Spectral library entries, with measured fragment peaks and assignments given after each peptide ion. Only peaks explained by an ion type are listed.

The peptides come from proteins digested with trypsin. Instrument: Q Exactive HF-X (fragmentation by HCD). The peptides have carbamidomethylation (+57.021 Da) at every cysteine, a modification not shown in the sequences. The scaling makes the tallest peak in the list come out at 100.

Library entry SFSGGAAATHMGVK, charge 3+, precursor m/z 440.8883
120.08 27 immonium F
129.10 16 y1-H2O
130.09 11 y1-NH3
147.11 21 y1
186.09 5 GGA internal
202.09 22 SGG internal
207.12 100 a2
235.11 13 b2
273.12 8 SGGA internal
303.21 4 y3
372.20 4 y7(2+)
407.72 5 y8(2+)
434.25 9 y4
471.75 6 y10(2+)
500.26 5 y11(2+)
543.78 4 y12(2+)
571.31 8 y5
672.36 12 y6
743.40 19 y7
814.43 16 y8
Match probability: 99%

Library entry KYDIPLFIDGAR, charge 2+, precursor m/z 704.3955
101.11 4 a1
120.08 6 immonium F
129.11 3 immonium R
136.08 32 immonium Y
175.12 7 y1
264.17 4 a2
274.16 4 b2-H2O
275.14 3 b2-NH3
279.10 3 YD internal
292.17 7 b2
303.18 30 y3
389.19 7 b3-H2O
390.17 7 b3-NH3
392.19 3 YDI internal
407.20 17 b3
444.76 3 y8(2+)
492.29 23 a4
502.27 3 b4-H2O
520.28 19 b4
531.29 4 y5
586.33 2 PLFID internal
678.37 6 y6
695.88 4 precursor-NH3(2+)
791.45 5 y7
888.51 100 y8
1001.59 13 y9
1116.62 21 y10
1279.69 15 y11
Match probability: 99%